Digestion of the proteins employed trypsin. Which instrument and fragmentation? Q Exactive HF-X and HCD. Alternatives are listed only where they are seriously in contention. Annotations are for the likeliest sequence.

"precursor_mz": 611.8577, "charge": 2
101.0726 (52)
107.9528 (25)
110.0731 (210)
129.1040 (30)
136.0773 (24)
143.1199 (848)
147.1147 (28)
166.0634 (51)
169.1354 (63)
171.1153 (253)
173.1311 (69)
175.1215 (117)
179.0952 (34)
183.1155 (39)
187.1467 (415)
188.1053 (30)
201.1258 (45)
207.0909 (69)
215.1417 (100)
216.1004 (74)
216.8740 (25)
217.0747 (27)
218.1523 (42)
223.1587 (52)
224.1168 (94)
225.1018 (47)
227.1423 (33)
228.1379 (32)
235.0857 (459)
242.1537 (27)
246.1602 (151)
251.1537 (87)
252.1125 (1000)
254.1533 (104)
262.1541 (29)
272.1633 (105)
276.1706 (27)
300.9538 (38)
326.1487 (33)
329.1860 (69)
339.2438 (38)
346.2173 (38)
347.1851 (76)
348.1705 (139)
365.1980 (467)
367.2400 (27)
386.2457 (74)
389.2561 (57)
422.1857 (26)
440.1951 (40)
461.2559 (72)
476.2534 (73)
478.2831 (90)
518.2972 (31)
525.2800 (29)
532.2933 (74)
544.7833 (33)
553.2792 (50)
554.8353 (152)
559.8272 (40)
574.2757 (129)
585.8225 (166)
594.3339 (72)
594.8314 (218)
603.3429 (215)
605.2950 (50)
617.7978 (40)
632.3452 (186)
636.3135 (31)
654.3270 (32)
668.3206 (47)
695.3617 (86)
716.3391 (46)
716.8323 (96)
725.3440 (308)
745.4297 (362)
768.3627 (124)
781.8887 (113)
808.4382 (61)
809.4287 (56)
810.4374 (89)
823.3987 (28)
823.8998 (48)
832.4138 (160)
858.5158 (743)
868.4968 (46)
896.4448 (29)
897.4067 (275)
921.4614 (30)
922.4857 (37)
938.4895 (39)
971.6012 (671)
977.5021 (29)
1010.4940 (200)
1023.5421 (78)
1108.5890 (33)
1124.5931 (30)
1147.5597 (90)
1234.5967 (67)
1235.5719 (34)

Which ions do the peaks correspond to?
175.1215 y1
276.1706 y2
389.2561 y3
518.2972 y4
632.3452 y5
745.4297 y6
858.5158 y7
971.6012 y8
554.8353 y9^2
252.1125 b2
365.1980 b3
478.2831 b4
235.0857 b2-NH3
347.1851 b3-H2O
348.1705 b3-NH3
461.2559 b4-NH3
224.1168 a2
603.3429 precursor-NH3^2
187.1467 int. IT-CO
215.1417 int. IT
223.1587 int. HL-CO
228.1379 int. LN
251.1537 int. HL
110.0731 Imm-H

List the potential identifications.
NHLLLNEITR - almost certain, 99%
Looks chimeric with: GITINTSHIEYETEAR/3 at m/z 611.98, with b2 171.1153, y2 246.1602, b3 272.1633, y4 476.2534, y5 605.2950, y6 768.3627, y7 897.4067, y8 1010.4940, y9 1147.5597